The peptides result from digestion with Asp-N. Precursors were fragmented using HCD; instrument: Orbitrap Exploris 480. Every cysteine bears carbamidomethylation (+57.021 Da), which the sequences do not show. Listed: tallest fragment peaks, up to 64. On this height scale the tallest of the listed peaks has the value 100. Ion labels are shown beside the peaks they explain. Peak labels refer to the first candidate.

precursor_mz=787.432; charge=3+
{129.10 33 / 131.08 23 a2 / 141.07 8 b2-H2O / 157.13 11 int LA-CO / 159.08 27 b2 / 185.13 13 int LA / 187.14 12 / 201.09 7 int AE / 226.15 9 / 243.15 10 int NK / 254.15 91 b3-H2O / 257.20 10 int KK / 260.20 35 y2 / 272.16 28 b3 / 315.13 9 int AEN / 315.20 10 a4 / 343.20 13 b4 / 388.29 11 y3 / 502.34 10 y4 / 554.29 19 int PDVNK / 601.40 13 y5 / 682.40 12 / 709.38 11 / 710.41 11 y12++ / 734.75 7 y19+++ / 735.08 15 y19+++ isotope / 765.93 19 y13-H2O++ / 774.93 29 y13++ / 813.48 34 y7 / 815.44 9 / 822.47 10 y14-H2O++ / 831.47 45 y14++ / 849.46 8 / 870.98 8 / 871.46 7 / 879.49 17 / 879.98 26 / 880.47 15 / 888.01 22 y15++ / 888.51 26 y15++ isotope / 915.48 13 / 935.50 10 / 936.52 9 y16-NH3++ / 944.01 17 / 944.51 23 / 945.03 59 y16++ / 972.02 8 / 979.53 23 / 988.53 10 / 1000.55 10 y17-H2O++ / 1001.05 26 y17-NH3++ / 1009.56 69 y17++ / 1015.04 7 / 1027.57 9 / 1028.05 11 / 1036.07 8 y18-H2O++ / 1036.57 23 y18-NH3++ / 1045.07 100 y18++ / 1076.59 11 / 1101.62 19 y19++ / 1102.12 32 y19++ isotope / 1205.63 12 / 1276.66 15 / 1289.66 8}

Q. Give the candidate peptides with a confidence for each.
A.
#1 GTLAENLLEALREHPDVNKKI	99%